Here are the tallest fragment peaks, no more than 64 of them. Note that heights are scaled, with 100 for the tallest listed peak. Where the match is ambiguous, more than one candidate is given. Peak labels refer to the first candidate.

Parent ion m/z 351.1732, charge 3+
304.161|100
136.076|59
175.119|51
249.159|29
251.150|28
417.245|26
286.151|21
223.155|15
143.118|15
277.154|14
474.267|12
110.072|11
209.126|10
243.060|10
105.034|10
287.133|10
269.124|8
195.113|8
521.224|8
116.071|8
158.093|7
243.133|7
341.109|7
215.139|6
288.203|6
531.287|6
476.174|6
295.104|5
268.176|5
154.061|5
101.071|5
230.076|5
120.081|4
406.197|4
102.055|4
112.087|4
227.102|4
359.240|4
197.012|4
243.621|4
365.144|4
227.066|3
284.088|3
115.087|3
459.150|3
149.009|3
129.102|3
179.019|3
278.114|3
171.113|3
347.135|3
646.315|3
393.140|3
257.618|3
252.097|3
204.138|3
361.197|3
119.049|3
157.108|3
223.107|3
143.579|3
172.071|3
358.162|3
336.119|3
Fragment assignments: 102.055 (imm. E); 112.087 (imm. R-NH3); 136.076 (imm. Y); 143.118 (GL-CO internal); 143.579 (y2-H2O++); 157.108 (y1-H2O); 158.093 (y1-NH3); 171.113 (GL internal); 175.119 (y1); 209.126 (y3++); 215.139 (LE-CO internal); 230.076 (DGG internal); 243.133 (LE internal); 249.159 (a2); 277.154 (b2); 286.151 (y2-H2O); 287.133 (y2-NH3); 304.161 (y2); 358.162 (LED internal); 406.197 (b3); 417.245 (y3); 474.267 (y4); 521.224 (b4); 531.287 (y5); 646.315 (y6)
Best candidate: YLEDGGLER
How sure: confident
Alternative assignments: none
Mods: none | Matched intensity: 66% | Bonds covered: 7 of 8 | Source protein: Epoxide hydrolase 1 (EPHX1, P07099) | Position in protein: 339-347 | Observed mass: 1050.498 Da

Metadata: organism=Homo sapiens. Sample details: method: Q Exactive, LC-MS/MS. The protease used was trypsin. The fragments were produced by HCD.